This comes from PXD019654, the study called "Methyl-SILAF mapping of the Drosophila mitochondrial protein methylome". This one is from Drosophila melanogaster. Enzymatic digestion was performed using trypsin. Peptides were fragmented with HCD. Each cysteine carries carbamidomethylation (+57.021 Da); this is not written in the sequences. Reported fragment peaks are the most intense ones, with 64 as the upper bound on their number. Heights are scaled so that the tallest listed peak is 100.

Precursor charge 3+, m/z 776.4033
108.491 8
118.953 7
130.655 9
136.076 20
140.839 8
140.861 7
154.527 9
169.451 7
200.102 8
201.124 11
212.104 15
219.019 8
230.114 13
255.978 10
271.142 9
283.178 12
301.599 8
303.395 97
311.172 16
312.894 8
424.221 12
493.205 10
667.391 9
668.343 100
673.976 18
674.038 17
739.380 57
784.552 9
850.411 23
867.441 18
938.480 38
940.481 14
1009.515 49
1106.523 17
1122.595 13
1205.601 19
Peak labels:
136.076,immonium Y
200.102,AQ internal
201.124,TV internal
212.104,b3-H2O
230.114,b3
271.142,AAQ internal
311.172,b4-H2O
424.221,y4
493.205,NTYN internal
668.343,y6
739.380,y7
850.411,y8-NH3
867.441,y8
938.480,y9
1009.515,y10
1106.523,b10
1122.595,y11
1205.601,b11
Best match: AGTVWVNTYNVLAAQAPFGGYK
Assignment confidence: 0.90
Molecular formula: C109H159N27O30; Share of listed intensity explained: 63%; Bonds covered: 9 of 21; Observed mass: 2326.188 Da; Stretches of unproven order: A1-T3, V4-N10, P17-F18, G19-K22